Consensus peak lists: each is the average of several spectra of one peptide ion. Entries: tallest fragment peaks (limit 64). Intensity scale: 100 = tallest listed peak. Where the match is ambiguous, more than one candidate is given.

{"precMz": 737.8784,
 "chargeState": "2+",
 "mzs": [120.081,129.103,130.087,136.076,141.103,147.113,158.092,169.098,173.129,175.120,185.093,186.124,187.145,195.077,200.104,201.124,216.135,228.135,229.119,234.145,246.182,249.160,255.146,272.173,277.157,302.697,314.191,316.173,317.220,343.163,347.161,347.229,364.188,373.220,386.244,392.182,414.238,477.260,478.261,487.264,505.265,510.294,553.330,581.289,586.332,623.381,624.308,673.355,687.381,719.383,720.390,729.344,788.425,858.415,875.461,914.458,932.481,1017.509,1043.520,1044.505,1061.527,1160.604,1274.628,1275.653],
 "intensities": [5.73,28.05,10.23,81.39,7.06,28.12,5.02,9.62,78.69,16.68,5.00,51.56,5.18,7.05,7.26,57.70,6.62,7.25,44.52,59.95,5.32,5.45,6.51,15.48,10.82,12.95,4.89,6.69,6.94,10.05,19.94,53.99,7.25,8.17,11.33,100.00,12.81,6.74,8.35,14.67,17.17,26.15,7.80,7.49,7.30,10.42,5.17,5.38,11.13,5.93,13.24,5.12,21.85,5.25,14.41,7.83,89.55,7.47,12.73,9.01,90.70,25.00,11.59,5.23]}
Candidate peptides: {"SINVEGSTTVNTPR": "almost certain, 99%"}
Elemental formula: C60H103N19O24 | Theoretical neutral mass: 1473.7423 Da | Share of listed intensity explained: 47% | Bonds covered: 12 of 13 | Protein match: Periplasmic serine endoprotease DegP (degP, P0C0V0)
Fragment ions: 1061.53 -> y10, 932.48 -> y9, 173.13 -> a2, 201.12 -> b2, 229.12 -> int VE, 1160.60 -> y11, 788.43 -> y7, 347.16 -> int GSTT, 175.12 -> y1, 272.17 -> y2, 487.26 -> y4, 875.46 -> y8, 414.24 -> b4, 1043.52 -> y10-H2O, 1274.63 -> y12, 386.24 -> a4, 687.38 -> y6, 343.16 -> int NVE, 1044.51 -> y10-NH3, 373.22 -> y3, 586.33 -> y5, 228.14 -> int IN, 255.15 -> y2-NH3, 158.09 -> y1-NH3

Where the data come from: Sample source (organism): Escherichia coli. Fragmentation type: HCD.